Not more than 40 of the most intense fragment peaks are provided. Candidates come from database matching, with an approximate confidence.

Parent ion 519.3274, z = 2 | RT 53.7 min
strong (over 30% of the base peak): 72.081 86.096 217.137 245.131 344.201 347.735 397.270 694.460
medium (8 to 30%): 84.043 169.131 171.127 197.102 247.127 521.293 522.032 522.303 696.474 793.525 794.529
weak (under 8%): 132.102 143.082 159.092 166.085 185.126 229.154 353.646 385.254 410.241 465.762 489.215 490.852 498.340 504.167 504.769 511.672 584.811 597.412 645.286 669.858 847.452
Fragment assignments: 245.131 [b2], 694.460 [y6], 86.096 [imm. L/I], 347.735 [y6^2+], 217.137 [a2], 344.201 [b3], 397.270 [y7^2+], 72.081 [imm. V], 793.525 [y7], 522.303 [b5-H2O], 498.340 [y4], 385.254 [y3], 597.412 [y5]
Top hit: MIVPVLPLR, confident, 99%
Elemental formula: C49H88N12O10S
Precursor mass error: -6.2 ppm
Matched intensity: 69%
Backbone bonds with an ion: 5 of 8
Organism: Methylotuvimicrobium alcaliphilum
Measured neutral mass: 1036.640 Da
Order not fixed by the main ion series: M1-I2, P7-R9

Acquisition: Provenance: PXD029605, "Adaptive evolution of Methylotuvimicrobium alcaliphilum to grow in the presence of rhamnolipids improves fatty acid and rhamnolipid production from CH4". Sample from Methylotuvimicrobium alcaliphilum 20Z. Digested with trypsin. Instrument: 6550 iFunnel Q-TOF LC/MS.